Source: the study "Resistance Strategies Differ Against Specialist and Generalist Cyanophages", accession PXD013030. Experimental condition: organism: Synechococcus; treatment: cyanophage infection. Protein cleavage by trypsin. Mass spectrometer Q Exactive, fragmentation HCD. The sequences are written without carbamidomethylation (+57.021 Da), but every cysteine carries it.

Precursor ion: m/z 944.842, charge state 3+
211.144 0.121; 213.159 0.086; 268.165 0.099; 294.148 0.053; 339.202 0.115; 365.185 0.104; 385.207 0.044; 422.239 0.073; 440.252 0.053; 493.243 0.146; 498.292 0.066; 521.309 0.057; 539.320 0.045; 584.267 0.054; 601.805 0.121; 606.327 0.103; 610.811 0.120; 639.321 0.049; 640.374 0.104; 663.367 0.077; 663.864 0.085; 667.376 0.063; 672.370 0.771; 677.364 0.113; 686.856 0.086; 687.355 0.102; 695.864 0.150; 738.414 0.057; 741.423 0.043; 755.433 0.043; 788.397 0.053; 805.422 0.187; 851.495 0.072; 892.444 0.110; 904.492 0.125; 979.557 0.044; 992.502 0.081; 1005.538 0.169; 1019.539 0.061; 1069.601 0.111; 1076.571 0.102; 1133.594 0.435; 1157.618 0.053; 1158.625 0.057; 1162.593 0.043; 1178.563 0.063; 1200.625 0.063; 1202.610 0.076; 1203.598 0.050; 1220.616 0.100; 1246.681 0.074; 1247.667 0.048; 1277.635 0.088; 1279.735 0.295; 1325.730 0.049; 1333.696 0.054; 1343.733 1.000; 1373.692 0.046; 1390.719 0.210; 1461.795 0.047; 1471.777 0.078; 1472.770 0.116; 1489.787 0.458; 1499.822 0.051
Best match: VLN[Deamidated]GLKETYNSLGVPIGATVQAIQAM[Oxidation]K
Probability correct: 0.95
Close rivals: none close
Modified residues: deamidation on N3 and oxidation on M26 | Elemental formula: C125H210N32O40S | Monoisotopic mass: 2831.5103 Da | Matched intensity: 81% | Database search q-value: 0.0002 | Precursor neutral mass: 2831.504 Da | Order taken from the database: V1-L2, N3-G4, K6-E7, T8-Y9, N10-S11, I16-G17, M26-K27
Explained peaks: 211.14 (internal PI) | 213.16 (b2+) | 268.17 (internal PIG) | 294.15 (y2+) | 339.20 (internal PIGA) | 365.19 (y3+) | 385.21 (b4+) | 440.25 (internal PIGAT) | 493.24 (y4+) | 498.29 (b5+) | 539.32 (internal PIGATV) | 601.81 (b11-H2O++) | 606.33 (y5+) | 610.81 (b11++) | 640.37 (y13-CH4SO++) | 663.37 (y13-H2O++) | 663.86 (y13-NH3++) | 672.37 (y13++) | 677.36 (y6+) | 686.86 (b13-H2O++) | 687.36 (b13-NH3++) | 695.86 (b13++) | 741.42 (y7-CH4SO+) | 755.43 (b7+) | 788.40 (y7-NH3+) | 805.42 (y7+) | 904.49 (y8+) | 1005.54 (y9+) | 1019.54 (b9+) | 1069.60 (y11-CH4SO+) | 1076.57 (y10+) | 1202.61 (b11-H2O+) | 1203.60 (b11-NH3+) | 1220.62 (b11+) | 1246.68 (y12+) | 1279.74 (y13-CH4SO+) | 1325.73 (y13-H2O+) | 1333.70 (b12+) | 1343.73 (y13+) | 1373.69 (b13-NH3+) | 1390.72 (b13+) | 1461.80 (a14+) | 1471.78 (b14-H2O+) | 1472.77 (b14-NH3+) | 1489.79 (b14+) | 1499.82 (y15+)